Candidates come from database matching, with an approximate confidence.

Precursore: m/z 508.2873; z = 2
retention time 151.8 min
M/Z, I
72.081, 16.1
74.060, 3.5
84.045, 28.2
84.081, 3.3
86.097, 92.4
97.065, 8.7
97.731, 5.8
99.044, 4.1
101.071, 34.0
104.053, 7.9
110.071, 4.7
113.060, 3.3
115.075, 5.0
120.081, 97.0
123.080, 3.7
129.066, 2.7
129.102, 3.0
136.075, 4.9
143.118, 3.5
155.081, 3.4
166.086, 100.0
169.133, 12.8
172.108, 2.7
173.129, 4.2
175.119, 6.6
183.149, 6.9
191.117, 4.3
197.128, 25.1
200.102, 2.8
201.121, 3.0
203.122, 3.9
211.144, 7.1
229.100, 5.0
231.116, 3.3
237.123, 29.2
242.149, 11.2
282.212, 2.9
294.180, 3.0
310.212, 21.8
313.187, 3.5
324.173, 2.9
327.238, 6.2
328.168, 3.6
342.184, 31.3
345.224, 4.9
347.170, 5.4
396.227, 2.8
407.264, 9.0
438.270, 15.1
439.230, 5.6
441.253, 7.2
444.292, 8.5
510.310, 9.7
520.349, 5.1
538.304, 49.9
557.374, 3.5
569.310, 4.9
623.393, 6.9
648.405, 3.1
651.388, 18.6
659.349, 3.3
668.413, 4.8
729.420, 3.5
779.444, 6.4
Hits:
1. MPIPVIQAF (confident)
Elemental formula: C49H78N10O11S
Theoretical neutral mass: 1014.5572 Da
Precursor error: +2.8 ppm
Intensity explained: 82%
Backbone bonds with an ion: 6 of 8
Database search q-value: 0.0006
Protein match: Fumarate hydratase, mitochondrial (Fh, P97807)
Organism: Mus musculus
Measured neutral mass: 1014.560 Da
Peptide ends: one end was not made by the enzyme
Residues the ladder does not order: M1-P2, P4-V5
Peaks accounted for:
Imm-V	72.081
Imm-Q-NH3	84.045
Imm-L/I	86.097
Imm-Q	101.071
Imm-M	104.053
Imm-F	120.081
y1	166.086
int(PV-CO)	169.133
int(QA-CO)	172.108
int(PI-CO)	183.149
int(PV)	197.128
int(QA)	200.102
int(PI)	211.144
b2	229.100
y2	237.123
int(IQ)	242.149
int(IPV)	310.212
int(IQA)	313.187
b3-H2O	324.173
b3	342.184
y3-H2O	347.170
int(PIPV)	407.264
int(PVIQ)	438.270
a5	510.310
int(PIPVI)	520.349
b5	538.304
a6	623.393
int(PIPVIQ)	648.405
b6	651.388
b7	779.444

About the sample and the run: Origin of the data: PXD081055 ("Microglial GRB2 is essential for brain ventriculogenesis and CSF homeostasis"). The sample was prepared from Mus musculus. enzyme=trypsin. Fragmentation was carried out by HCD, with Q Exactive Plus as the instrument.